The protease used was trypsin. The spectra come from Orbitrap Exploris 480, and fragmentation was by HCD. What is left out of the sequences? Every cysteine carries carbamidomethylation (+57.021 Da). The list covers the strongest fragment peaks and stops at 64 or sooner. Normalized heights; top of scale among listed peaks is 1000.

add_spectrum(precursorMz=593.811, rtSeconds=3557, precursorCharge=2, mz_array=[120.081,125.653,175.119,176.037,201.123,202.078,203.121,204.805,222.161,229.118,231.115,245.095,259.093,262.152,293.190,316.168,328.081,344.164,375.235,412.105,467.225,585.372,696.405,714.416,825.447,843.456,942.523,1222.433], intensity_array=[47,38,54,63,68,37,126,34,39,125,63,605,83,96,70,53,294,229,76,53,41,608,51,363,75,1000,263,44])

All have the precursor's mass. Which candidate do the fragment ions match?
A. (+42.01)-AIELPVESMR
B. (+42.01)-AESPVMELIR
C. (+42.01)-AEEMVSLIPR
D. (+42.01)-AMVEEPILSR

Answer: D

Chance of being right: 0.99
Explained peaks: 175.12 -> y1, 201.12 -> int LS, 203.12 -> int MV-28, 229.12 -> int VE, 231.12 -> int MV, 245.10 -> b2, 259.09 -> int EE, 262.15 -> y2, 293.19 -> y5^2+, 316.17 -> a3, 344.16 -> b3, 375.24 -> y3, 585.37 -> y5, 696.41 -> y6-18, 714.42 -> y6, 825.45 -> y7-18, 843.46 -> y7, 942.52 -> y8